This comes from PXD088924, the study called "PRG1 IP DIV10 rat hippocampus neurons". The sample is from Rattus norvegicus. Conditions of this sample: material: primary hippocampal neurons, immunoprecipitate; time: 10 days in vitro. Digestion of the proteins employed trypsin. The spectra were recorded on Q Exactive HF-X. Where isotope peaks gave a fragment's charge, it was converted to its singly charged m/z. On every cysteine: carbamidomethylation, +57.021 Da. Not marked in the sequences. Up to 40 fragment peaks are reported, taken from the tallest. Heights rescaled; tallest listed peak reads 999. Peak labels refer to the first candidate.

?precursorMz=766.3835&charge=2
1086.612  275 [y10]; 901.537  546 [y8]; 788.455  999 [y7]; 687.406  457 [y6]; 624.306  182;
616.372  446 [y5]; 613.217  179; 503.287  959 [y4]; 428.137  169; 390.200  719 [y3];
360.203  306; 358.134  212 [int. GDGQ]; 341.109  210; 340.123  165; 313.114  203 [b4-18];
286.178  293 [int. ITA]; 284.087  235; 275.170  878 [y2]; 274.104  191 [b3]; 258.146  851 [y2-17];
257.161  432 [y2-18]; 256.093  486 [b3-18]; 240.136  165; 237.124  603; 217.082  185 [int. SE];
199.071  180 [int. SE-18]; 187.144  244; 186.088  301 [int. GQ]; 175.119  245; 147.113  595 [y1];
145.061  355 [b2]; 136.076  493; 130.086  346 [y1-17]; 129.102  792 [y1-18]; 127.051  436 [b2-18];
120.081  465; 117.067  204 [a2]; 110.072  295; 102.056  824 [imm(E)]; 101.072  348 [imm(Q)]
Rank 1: GSEGDGQITAILDQK
Certainty: firm
Mods: none | Chemical formula: C63H106N18O26 | Precursor mass error: -0.1 ppm | Share of listed intensity explained: 76% | Cleavages seen: 11 of 14 | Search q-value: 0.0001 | Organism: Rattus norvegicus | Precursor neutral mass: 1530.752 Da